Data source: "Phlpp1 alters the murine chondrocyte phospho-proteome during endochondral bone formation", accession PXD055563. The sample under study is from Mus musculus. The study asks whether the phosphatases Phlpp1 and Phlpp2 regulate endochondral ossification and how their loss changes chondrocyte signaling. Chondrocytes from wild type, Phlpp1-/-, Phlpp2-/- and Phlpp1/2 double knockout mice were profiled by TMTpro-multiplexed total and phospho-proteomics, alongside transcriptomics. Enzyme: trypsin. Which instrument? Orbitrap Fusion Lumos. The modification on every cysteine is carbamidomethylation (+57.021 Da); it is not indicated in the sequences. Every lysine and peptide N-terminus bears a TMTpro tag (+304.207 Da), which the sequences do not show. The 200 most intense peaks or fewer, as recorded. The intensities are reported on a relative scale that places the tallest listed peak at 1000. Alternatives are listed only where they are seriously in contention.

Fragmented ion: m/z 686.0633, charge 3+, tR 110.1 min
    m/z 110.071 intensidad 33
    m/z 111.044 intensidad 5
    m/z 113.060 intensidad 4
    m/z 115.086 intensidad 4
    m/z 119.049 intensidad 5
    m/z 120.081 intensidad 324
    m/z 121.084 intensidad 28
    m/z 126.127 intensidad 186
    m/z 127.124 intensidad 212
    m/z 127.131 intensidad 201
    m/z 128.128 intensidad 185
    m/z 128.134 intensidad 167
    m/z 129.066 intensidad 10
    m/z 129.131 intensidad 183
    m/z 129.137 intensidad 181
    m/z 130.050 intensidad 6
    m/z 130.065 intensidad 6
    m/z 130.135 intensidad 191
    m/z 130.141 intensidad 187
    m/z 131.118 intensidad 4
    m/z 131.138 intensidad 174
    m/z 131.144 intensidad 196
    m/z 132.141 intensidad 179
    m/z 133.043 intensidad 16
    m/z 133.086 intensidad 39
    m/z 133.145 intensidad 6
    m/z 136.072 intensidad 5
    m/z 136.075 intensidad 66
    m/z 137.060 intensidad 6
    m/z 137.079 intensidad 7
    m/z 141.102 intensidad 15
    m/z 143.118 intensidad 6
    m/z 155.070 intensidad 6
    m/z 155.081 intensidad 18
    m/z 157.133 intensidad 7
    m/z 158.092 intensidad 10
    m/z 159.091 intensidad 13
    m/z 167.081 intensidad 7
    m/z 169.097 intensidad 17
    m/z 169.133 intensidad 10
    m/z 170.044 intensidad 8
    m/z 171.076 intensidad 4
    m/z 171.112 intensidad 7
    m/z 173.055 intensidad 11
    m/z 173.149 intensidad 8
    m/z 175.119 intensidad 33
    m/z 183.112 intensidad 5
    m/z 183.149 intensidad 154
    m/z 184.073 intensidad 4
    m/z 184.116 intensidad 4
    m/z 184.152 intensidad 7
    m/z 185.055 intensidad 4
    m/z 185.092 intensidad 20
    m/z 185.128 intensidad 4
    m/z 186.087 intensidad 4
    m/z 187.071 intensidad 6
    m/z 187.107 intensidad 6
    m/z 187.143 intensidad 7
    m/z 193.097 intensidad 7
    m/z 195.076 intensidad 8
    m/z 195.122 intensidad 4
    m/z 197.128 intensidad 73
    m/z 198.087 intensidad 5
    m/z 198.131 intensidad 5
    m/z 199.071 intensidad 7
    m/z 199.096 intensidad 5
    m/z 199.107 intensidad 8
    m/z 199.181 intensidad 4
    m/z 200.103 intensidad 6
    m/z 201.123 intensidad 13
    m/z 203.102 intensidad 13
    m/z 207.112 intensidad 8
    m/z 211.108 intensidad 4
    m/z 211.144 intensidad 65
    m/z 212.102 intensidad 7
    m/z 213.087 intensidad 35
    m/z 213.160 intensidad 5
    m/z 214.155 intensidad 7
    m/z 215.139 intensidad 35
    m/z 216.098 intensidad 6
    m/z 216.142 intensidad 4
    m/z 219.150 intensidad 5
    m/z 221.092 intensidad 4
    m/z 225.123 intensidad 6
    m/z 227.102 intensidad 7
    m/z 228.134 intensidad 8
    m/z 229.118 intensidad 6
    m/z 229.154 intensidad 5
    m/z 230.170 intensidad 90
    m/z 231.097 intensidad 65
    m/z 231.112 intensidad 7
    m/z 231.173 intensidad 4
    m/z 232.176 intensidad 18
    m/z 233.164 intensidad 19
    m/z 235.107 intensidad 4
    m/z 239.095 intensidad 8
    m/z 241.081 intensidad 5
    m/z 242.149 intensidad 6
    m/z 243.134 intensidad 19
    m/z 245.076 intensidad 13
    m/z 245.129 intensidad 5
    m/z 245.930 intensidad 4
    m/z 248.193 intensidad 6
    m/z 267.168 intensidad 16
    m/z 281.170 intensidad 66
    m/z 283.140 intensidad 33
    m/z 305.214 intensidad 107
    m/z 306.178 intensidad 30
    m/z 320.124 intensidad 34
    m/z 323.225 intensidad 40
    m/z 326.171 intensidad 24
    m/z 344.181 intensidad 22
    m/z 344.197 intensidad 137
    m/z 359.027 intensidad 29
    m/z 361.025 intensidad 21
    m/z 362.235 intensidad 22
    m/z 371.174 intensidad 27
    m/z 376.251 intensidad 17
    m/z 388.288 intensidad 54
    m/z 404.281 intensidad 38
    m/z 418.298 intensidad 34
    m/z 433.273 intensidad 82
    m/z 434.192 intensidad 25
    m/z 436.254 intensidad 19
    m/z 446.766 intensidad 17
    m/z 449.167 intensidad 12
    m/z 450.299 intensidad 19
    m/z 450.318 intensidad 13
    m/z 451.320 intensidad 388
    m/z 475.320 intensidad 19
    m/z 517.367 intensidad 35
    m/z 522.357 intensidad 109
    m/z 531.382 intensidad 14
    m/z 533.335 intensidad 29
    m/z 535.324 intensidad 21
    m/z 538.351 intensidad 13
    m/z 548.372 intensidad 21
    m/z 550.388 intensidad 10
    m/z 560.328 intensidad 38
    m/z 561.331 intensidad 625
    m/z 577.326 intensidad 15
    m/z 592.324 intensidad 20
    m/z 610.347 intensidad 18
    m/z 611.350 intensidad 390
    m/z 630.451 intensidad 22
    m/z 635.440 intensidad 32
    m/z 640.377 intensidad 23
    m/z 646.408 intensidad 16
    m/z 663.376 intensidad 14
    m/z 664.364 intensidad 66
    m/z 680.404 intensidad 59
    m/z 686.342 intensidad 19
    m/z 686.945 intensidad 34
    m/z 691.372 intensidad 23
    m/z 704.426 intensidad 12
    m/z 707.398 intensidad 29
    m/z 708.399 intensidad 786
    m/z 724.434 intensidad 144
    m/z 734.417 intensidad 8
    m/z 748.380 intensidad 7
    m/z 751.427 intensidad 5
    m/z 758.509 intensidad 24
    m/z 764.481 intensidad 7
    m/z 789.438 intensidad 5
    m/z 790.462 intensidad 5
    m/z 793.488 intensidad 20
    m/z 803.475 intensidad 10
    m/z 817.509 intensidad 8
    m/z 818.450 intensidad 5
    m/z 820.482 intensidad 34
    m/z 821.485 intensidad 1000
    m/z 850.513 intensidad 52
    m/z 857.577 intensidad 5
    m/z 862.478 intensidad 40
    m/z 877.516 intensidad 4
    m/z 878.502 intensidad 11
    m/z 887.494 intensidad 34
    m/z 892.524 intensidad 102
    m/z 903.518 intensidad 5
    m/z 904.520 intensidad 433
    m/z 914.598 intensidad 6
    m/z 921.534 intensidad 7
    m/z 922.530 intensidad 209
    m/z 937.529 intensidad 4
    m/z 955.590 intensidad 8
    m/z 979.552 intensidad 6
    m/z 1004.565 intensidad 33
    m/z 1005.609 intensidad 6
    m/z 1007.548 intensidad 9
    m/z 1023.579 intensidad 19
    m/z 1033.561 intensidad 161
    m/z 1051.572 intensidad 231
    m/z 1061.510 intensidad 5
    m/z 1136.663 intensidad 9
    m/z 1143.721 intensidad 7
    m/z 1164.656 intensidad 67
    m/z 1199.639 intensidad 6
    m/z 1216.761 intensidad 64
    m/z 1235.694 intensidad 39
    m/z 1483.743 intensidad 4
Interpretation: GAQFLTELAPLCK
Estimated probability: 0.99
Chemical formula: C81[13C]14H156N18[15N]4O25S
Calculated mass: 2055.1684 Da
Precursor error: -0.1 ppm
Cleavages seen: 12 of 12
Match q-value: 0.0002
From protein: Protein Abitram (Abitram, Q80ZQ9)
Organism: Mus musculus
Precursor neutral mass: 2055.168 Da
Fragment matches:
- y(1) +K, 451.32
- y(2) +C, 611.35
- y(2) 2+, 306.18
- y(3) +L, 724.43
- y(5) +AP, 892.52
- y(5) 2+, 446.77
- y(6) +L, 1005.61
- b(1) +G, 362.24
- b(2) +A, 433.27
- b(3) +Q, 561.33
- b(4) +F, 708.40
- b(5) +L, 821.49
- b(6) +T, 922.53
- b(7) +E, 1051.57
- b(8) +L, 1164.66
- b(9) +A, 1235.69
- b(4)-NH3, 691.37
- b(5)-H2O, 803.48
- b(6)-H2O, 904.52
- b(7)-H2O, 1033.56
- a(3), 533.34
- a(4), 680.40
- a(5), 793.49
- a(7), 1023.58
- a(8), 1136.66
- int AP-CO, 141.10
- int LA-CO, 157.13
- int AP, 169.10
- int PL-CO, 183.15
- int LA, 185.13
- int LT-CO, 187.14
- int LT-H2O, 197.13
- int AQ, 200.10
- int TE-CO, 203.10
- int PL, 211.14
- int TE-H2O, 213.09
- int LT, 215.14
- int EL-H2O, 225.12
- int TE, 231.10
- int EL, 243.13
- int LTE-H2O, 326.17
- int LTE, 344.18
- int PLC, 371.17
- immonium F, 120.08
- immonium C(cam), 133.04
- tag ion, 305.21
- reporter, 126.13
- reporter, 127.12
- reporter, 127.13
- reporter, 128.13
- reporter, 128.13
- reporter, 129.13
- reporter, 129.14
- reporter, 130.14
- reporter, 130.14
- reporter, 131.14
- reporter, 131.14
- reporter, 132.14
- reporter, 133.15
- immonium F iso1, 121.08
- int PL-CO iso1, 184.15
- int LT-H2O iso1, 198.13
- int LT iso1, 216.14